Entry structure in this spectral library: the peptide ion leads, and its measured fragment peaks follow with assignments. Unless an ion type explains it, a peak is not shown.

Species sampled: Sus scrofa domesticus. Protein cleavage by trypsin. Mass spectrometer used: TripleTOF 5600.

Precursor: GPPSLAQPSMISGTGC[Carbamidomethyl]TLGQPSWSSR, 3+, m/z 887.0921
226.119 10 int(QP)
316.133 5 int(PSM)
349.180 10 y3
360.176 6 y6 2+
452.245 11 b5
523.289 12 b6
535.264 10 y4
622.295 4 y5
633.339 12 b7-H2O
634.319 7 b7-NH3
651.348 36 b7
701.331 4 y6-H2O
702.317 4 y6-NH3
719.346 100 y6
829.401 7 y7-H2O
835.431 4 b9
847.399 16 y7
904.429 83 y8
966.479 8 b10
1004.964 4 y19 2+
1017.516 23 y9
1079.561 12 b11
1118.570 14 y10
1166.584 4 b12
1223.608 5 b13
1278.574 5 y11
1335.621 13 y12
1381.666 4 b15
How sure: 0.99

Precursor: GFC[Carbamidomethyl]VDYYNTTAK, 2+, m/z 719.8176
120.080 6 immonium F
129.103 4 y1-H2O
133.043 12 immonium C(cam)
136.074 2 immonium Y
177.102 9 a2
205.097 6 b2
216.098 2 int(NT)
218.148 3 y2
232.110 15 int(C[Carbamidomethyl]V-CO)
251.102 2 int(DY-CO)
260.105 5 int(C[Carbamidomethyl]V)
278.114 2 int(YN)
279.098 2 int(DY)
308.103 1 int(FC[Carbamidomethyl])
319.198 6 y3
337.133 4 a3
365.128 25 b3
375.133 9 int(C[Carbamidomethyl]VD)
378.167 2 int(VDY)
420.244 7 y4
442.159 2 int(DYY)
464.197 3 b4
517.259 3 y5-NH3
534.288 12 y5
538.199 2 int(C[Carbamidomethyl]VDY)
579.224 2 b5
617.776 11 y10 2+
697.355 22 y6
710.818 3 parent-H2O 2+
742.289 2 b6
860.416 26 y7
957.435 4 y8-H2O
958.417 1 y8-NH3
975.438 100 y8
1056.500 2 y9-H2O
1074.510 54 y9
1216.531 2 y10-H2O
1234.539 22 y10
How sure: 0.99